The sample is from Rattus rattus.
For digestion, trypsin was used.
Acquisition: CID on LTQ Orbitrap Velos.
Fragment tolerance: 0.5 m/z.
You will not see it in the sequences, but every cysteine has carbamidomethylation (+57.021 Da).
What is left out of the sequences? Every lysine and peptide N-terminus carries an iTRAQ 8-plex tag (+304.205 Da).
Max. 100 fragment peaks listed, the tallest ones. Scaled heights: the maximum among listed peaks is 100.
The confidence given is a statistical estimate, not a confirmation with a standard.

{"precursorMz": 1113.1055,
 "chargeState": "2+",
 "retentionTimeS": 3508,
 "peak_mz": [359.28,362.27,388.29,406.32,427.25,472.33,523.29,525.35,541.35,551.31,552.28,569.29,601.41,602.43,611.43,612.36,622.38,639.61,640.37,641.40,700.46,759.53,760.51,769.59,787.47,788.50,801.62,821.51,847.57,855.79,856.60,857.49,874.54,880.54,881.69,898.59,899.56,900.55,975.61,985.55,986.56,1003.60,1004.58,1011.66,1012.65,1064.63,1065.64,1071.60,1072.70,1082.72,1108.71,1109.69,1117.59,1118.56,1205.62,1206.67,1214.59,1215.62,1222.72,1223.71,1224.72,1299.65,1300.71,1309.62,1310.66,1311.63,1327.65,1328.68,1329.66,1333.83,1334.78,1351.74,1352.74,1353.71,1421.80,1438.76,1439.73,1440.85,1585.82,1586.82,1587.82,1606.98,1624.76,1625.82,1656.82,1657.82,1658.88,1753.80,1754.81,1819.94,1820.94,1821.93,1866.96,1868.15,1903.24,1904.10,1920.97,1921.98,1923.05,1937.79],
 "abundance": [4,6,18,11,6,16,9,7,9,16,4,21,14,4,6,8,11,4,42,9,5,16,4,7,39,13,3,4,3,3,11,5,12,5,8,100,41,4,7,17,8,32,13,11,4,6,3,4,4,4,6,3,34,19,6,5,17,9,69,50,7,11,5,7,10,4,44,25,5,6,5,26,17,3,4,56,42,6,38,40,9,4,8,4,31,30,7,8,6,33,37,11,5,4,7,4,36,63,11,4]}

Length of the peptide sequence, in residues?
The peptide has 17 residues.

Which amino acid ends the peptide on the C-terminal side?
Arginine, i.e. R.

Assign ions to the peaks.
359.28 (y3 +AIR), 472.33 (y4 +I), 601.41 (y5 +E), 700.46 (y6 +V), 801.62 (y7 +T), 898.59 (y8 +P), 1011.66 (y9 +L), 1108.71 (y10 +P), 1222.72 (y11 +N), 1351.74 (y12 +E), 1438.76 (y13 +S), 1585.82 (y14 +F), 1656.82 (y15 +A), 1819.94 (y16 +Y), 406.32 (b1 +T), 569.29 (b2 +Y), 640.37 (b3 +A), 787.47 (b4 +F), 874.54 (b5 +S), 1003.60 (b6 +E), 1117.59 (b7 +N), 1214.59 (b8 +P), 1327.65 (b9 +L), 1624.76 (b12 +PTV), 1753.80 (b13 +E), 1866.96 (b14 +I), 880.54 (y8-H2O), 1205.62 (y11-NH3), 1333.83 (y12-H2O), 1421.80 (y13-NH3), 551.31 (b2-H2O), 622.38 (b3-H2O), 985.55 (b6-H2O), 1309.62 (b9-H2O), 1310.66 (b9-NH3), 1920.97 (b15-NH3), 541.35 (a2), 612.36 (a3), 759.53 (a4), 975.61 (a6), 1299.65 (a9), 602.43 (y5 iso1), 641.40 (b3 iso1), 788.50 (b4 iso1), 899.56 (y8 iso1), 986.56 (b6-H2O iso1), 1004.58 (b6 iso1), 1012.65 (y9 iso1), 1109.69 (y10 iso1), 1118.56 (b7 iso1), 1206.67 (y11-NH3 iso1), 1215.62 (b8 iso1), 1223.71 (y11 iso1), 1311.63 (b9-NH3 iso1), 1328.68 (b9 iso1), 1352.74 (y12 iso1), 1439.73 (y13 iso1), 1586.82 (y14 iso1), 1625.82 (b12 iso1), 1657.82 (y15 iso1), 1754.81 (b13 iso1), 1820.94 (y16 iso1), 1868.15 (b14 iso1)

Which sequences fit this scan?
1. TYAFSENPLPTVEIAIR - 0.99

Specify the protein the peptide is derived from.
SWI/SNF-related matrix-associated actin-dependent regulator of chromatin subfamily B member 1 (Smarcb1, A0ABK0KYM1, Rattus norvegicus), residues 348 to 364.

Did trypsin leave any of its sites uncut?
No missed sites.

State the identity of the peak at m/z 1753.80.
It is b13 at m/z 1753.80: the first 13 residues (TYAFSENPLPTVE), charge 1+.

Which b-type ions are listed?
b1, b2, b3, b4, b5, b6, b7, b8, b9, b12, b13 and b14.